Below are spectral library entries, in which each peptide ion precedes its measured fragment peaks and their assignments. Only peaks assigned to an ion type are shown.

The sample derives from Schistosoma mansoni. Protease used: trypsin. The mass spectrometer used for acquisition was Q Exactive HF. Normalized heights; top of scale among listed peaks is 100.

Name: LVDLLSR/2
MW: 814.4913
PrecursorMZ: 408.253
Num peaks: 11
72.08 21 imm(V)
86.10 100 imm(L/I)
88.04 3 imm(D)
158.09 2 y1-NH3
175.12 14 y1
185.16 34 a2
213.16 8 b2
328.19 3 b3
375.24 5 y3
488.32 17 y4
603.34 57 y5
Match confidence: 0.90